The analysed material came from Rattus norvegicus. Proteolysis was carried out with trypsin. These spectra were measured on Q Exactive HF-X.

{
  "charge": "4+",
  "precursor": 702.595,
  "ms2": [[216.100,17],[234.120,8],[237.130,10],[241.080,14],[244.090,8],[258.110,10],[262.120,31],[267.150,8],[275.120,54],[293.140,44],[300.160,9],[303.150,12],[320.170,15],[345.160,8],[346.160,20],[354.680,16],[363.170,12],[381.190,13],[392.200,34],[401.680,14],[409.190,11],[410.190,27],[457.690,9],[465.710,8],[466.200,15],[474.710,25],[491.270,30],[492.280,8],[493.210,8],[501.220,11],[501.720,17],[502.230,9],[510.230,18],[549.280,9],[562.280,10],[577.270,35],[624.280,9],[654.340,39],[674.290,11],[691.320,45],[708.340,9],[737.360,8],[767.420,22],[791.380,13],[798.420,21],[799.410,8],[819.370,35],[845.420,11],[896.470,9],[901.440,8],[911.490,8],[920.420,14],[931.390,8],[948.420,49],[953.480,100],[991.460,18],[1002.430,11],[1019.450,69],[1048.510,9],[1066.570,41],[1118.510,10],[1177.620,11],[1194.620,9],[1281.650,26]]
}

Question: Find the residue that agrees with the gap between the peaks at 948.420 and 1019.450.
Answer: Spacing 71.030 -> alanine (A), residue mass 71.037.

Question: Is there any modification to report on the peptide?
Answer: Nope.

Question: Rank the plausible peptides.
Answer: {"YRQENQEAVGGFFSQIGELYVVHH": 0.99}

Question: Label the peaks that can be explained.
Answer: internal-EN = 244.090, internal-GGF = 262.120, y2 = 293.140, b2 = 320.170, b5^2+ = 346.160, y3 = 392.200, b6-NH3^2+ = 401.680, b6^2+ = 410.190, b7-H2O^2+ = 465.710, b7-NH3^2+ = 466.200, b7^2+ = 474.710, y4 = 491.270, b8-H2O^2+ = 501.220, b8-NH3^2+ = 501.720, b8^2+ = 510.230, b4 = 577.270, y5 = 654.340, b5-NH3 = 674.290, b5 = 691.320, y6 = 767.420, a6 = 791.380, b6 = 819.370, y15^2+ = 845.420, y7 = 896.470, a7 = 920.420, b7-NH3 = 931.390, b7 = 948.420, y8 = 953.480, a8 = 991.460, b8-NH3 = 1002.430, b8 = 1019.450, y9 = 1066.570, b9 = 1118.510, y10 = 1194.620, y11 = 1281.650

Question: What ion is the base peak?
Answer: The peak at m/z 953.480 belongs to y8, i.e. the last 8 residues (GELYVVHH), charge 1+.

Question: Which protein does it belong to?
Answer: Nipsnap homolog 1 (Nipsnap1, A0A8I6ALY8), residues 240 to 263.

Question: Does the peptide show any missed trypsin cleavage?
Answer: Yes, 1; the enzyme did not cut after R2.

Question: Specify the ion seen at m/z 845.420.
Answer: At m/z 845.420 the ion is y15^2+, which denotes the last 15 residues (GGFFSQIGELYVVHH), charge 2+.